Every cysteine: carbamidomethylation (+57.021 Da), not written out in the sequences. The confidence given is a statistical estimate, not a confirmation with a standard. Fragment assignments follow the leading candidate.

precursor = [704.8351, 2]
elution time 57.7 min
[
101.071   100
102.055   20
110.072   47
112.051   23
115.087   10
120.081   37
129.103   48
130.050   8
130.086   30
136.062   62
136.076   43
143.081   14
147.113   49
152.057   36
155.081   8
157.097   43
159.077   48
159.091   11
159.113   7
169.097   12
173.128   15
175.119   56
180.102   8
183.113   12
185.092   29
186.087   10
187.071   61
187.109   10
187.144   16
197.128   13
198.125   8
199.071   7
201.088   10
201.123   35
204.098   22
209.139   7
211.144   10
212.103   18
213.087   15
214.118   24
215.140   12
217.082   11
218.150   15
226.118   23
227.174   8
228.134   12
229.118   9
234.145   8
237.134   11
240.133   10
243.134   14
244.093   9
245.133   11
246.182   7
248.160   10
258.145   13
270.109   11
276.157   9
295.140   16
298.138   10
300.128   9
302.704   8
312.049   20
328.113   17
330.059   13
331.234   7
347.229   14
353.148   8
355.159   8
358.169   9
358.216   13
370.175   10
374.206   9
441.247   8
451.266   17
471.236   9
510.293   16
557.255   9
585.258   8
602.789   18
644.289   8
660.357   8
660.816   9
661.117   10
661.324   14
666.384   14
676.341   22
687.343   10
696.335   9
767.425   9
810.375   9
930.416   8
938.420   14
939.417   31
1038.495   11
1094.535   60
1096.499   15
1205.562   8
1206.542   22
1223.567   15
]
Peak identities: 147.113: y1 +K; 246.182: y2 +V; 347.229: y3 +T; 510.293: y4 +Y; 666.384: y6 +GV; 767.425: y7 +T; 1094.535: y10 +PDD; 187.071: b2 +DA; 129.103: y1-H2O; 130.086: y1-NH3; 1205.562: y11-NH3; 602.789: y11-H2O²⁺; 159.077: a2; 240.133: internal TGV-H2O; 258.145: internal TGV; 328.113: internal PDD; 101.071: imm Q; 136.076: imm Y
Match: DAQPDDTGVYTVK
Confidence: very high
Matched intensity: 31%
Backbone bonds with an ion: 8 of 12
Residues whose order the peaks leave open: D1-A2, P4-D6, G8-V9

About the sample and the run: Species in the dataset: Caenorhabditis elegans and Homo sapiens. Proteins were digested with trypsin. The spectra come from Q Exactive HF, and fragmentation was by HCD.